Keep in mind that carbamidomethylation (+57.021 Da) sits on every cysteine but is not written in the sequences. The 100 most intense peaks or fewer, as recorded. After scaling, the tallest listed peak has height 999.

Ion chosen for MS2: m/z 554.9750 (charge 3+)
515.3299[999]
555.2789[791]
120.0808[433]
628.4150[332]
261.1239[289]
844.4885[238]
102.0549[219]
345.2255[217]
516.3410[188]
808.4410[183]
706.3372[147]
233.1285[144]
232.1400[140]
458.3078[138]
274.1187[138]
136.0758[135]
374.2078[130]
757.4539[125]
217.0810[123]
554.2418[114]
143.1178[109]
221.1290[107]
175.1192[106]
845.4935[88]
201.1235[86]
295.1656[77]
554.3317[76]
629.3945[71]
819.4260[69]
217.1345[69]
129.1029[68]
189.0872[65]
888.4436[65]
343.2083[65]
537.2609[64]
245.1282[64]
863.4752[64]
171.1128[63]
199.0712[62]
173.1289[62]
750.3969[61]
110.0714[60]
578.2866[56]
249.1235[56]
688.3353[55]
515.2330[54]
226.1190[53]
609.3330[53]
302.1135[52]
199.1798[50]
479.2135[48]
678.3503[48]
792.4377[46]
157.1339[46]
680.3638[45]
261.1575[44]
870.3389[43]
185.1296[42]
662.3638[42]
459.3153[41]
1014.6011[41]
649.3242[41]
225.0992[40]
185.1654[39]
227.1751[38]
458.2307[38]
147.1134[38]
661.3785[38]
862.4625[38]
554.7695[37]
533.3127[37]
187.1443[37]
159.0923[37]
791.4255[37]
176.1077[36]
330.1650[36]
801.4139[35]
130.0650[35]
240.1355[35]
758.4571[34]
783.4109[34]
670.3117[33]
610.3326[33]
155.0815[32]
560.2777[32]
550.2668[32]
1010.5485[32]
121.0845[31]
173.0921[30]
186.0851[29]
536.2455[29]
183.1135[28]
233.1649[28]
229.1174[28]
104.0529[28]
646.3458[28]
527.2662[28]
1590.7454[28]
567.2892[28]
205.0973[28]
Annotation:
y1 +R	175.1192
y2 +G	232.1400
y3 +I	345.2255
y4 +L	458.3078
y5 +G	515.3299
y6 +L	628.4150
y7 +E	757.4539
y8 +S	844.4885
y10 +GI	1014.6011
b2 +FT	249.1235
b4 +TE	479.2135
b5 +V	578.2866
b6 +A	649.3242
b7 +G	706.3372
b8 +I	819.4260
b5-H2O	560.2777
b7-H2O	688.3353
b8-H2O	801.4139
b9-H2O	888.4436
a2	221.1290
a7	678.3503
a8	791.4255
internal VA-CO	143.1178
internal VA	171.1128
internal IS-CO	173.1289
internal IS-H2O	183.1135
internal SE-CO	189.0872
internal SE-H2O	199.0712
internal LI-CO	199.1798
internal IS	201.1235
internal SE	217.0810
internal LI	227.1751
internal EV	229.1174
internal TEV	330.1650
Imm-E	102.0549
Imm-F	120.0808
Imm-F M+1	121.0845
y4 M+1	459.3153
y7 M+1	758.4571
y8 M+1	845.4935
Potential peptides: {"FTTEVAGISELGLIGR": "99%"}
Theoretical neutral mass: 1661.8988 Da; Explained intensity: 52%; Backbone bonds with an ion: 13 of 15

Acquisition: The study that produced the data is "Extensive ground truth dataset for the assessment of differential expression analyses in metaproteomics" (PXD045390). The sample was digested using trypsin. Spectra from Orbitrap Exploris 480, fragmentation method HCD.